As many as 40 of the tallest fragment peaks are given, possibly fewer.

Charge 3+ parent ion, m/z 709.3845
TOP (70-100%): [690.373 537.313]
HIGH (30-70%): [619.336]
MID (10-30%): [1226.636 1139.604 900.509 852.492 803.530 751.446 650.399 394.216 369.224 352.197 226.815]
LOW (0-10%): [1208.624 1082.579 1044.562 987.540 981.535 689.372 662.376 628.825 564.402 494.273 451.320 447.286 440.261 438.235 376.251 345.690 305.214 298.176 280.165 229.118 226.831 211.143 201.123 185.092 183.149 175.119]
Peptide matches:
  [TMTpro]-AAGDAPLSGTETTLPAPPR	very high
Theoretical neutral mass: 2125.1340 Da
Precursor error: -1.1 ppm
Intensity explained: 81%
Backbone bonds with an ion: 15 of 18
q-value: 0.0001
Neutral mass: 2125.132 Da
Order not fixed by the main ion series: G3-D4, P6-L7
Explained peaks: y1+ = 175.119, y3+ = 369.224, y4+ = 440.261, y5+ = 537.313, y6+ = 650.399, y7+ = 751.446, y8+ = 852.492, y9+ = 981.535, y10+ = 1082.579, y11+ = 1139.604, y12+ = 1226.636, b1+ = 376.251, b2+ = 447.286, b4+ = 619.336, b5+ = 690.373, b7+ = 900.509, b8+ = 987.540, b9+ = 1044.562, y3-NH3+ = 352.197, y12-H2O+ = 1208.624, a5+ = 662.376, internal-PL-CO = 183.149, internal-LS = 201.123, internal-PL = 211.143, internal-PLS-H2O = 280.165, internal-PLS = 298.176, cleaved tag = 305.214

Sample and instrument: The digesting enzyme was trypsin. Mass spectrometer used: Orbitrap Fusion Lumos.